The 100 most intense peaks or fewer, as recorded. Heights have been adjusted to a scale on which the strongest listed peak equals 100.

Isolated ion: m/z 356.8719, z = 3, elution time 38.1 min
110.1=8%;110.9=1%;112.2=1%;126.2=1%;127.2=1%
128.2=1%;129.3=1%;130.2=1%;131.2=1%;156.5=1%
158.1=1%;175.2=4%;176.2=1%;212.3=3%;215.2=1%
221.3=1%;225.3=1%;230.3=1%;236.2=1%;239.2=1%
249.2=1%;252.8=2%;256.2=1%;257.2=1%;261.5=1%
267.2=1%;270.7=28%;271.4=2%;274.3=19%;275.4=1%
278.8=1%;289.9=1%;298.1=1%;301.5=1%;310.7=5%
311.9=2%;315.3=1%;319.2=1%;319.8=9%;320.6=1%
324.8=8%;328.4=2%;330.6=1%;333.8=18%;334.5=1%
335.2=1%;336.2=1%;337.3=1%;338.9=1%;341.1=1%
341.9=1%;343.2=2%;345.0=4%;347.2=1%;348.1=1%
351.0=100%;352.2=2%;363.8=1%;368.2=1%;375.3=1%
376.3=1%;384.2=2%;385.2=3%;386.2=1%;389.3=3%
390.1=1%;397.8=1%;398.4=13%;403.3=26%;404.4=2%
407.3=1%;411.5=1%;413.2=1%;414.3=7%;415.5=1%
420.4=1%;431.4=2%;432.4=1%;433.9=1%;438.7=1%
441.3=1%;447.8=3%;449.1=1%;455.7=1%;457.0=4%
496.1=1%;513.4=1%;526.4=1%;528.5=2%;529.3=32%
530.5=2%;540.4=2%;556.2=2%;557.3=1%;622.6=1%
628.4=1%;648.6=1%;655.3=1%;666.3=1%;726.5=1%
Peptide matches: {"(tmt)-LADHEVR": "near certain, 99%"}
Mods: a TMT 6/10/11-plex tag on the N-terminus; Intensity explained: 78%; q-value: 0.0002; Observed mass: 1067.594 Da
Ion assignments:
y1: 175.2
y2: 274.3
y3: 403.3
y4: 540.4
y4^2: 270.7
b1: 343.2
b2: 414.3
b3: 529.3
b4^2: 333.8
b5^2: 398.4
b6^2: 447.8
y3-18: 385.2
b4-18^2: 324.8
b5-18^2: 389.3
precursor-18^3: 351.0
immonium H: 110.1
y3-18 isotope: 386.2
y3 isotope: 404.4
b2 isotope: 415.5
b3 isotope: 530.5

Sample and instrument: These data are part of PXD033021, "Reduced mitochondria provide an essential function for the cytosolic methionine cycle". Sample origin: Paratrimastix pyriformis. Cleavage enzyme: trypsin. MS2 spectra: CID, acquired on Orbitrap Fusion. Fragment tolerance: 0.5 m/z.